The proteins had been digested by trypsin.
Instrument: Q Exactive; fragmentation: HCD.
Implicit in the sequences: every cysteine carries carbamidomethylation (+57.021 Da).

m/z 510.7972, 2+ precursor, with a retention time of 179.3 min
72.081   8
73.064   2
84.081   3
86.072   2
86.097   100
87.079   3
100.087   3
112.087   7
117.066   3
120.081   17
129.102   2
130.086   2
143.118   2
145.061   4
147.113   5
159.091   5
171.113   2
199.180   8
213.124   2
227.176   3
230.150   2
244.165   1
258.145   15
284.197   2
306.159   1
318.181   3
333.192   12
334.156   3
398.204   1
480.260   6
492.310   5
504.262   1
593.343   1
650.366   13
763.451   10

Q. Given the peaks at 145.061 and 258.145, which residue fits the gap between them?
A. Observed difference: 113.084. Matching residue: leucine or isoleucine (L/I). Residue mass: 113.084.

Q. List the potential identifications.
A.
1) SGLLGIFWK: 99%

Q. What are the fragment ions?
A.
- 147.113: y1
- 333.192: y2
- 480.260: y3
- 593.343: y4
- 650.366: y5
- 763.451: y6
- 145.061: b2
- 258.145: b3
- 129.102: y1-H2O
- 130.086: y1-NH3
- 117.066: a2
- 230.150: a3
- 143.118: internal GL-CO
- 171.113: internal GL
- 199.180: internal LL-CO
- 227.176: internal LL
- 284.197: internal GLL
- 306.159: internal FW-CO
- 318.181: internal GIF
- 334.156: internal FW
- 504.262: internal GIFW
- 84.081: immonium K-NH3
- 86.097: immonium L/I
- 120.081: immonium F
- 159.091: immonium W

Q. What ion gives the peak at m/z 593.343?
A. Peak m/z 593.343 -> y4: the last 4 residues (IFWK), charge 1+.

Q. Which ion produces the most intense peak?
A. The ion immonium L/I accounts for m/z 86.097: the immonium ion of leucine or isoleucine.